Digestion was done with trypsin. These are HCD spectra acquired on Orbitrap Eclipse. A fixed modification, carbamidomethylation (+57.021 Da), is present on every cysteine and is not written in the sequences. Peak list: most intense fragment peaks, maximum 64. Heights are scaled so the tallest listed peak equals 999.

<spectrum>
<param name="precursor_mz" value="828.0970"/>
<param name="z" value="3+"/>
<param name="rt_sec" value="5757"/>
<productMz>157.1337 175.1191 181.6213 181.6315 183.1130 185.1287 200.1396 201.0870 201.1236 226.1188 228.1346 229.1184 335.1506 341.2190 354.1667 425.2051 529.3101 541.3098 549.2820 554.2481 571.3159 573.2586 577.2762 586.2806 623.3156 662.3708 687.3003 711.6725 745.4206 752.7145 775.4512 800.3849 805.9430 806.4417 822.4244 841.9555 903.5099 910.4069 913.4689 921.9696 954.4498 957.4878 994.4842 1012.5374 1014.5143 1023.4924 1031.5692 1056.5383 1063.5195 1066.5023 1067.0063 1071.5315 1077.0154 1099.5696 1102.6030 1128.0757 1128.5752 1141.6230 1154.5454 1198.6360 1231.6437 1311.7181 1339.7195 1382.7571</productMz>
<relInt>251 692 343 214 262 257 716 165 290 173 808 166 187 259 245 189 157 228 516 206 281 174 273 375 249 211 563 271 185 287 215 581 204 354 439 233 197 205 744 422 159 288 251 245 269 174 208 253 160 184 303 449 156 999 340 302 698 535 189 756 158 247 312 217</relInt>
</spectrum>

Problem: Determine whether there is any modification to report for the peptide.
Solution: Modifications to report: none.

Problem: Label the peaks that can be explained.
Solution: 175.1191 y1+; 573.2586 y4+; 687.3003 y5+; 913.4689 y7+; 1012.5374 y8+; 1099.5696 y9+; 1198.6360 y10+; 1311.7181 y11+; 1382.7571 y12+; 806.4417 y14++; 841.9555 y15++; 921.9696 y16++; 957.4878 y17++; 1014.5143 y18++; 1071.5315 y19++; 1128.0757 y20++; 228.1346 b2+; 341.2190 b3+; 335.1506 y5-H2O++; 623.3156 b6-NH3+; 954.4498 b9-H2O+; 200.1396 a2+; 822.4244 parent-NH3+++; 157.1337 internal-AI-CO; 185.1287 internal-AI; 1128.5752 y20++ isotope

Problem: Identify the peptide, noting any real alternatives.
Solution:
1. QVINNACATQAIVSVLLNCTHR, probability 0.99

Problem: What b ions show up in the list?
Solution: b2 and b3.

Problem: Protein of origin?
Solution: Ubiquitin carboxyl-terminal hydrolase (Uchl5, G3HUN1), residues 82 to 103.

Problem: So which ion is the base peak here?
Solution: m/z 1099.5696: y9+, the last 9 residues (SVLLNCTHR), charge 1+.

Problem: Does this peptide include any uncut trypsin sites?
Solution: None present.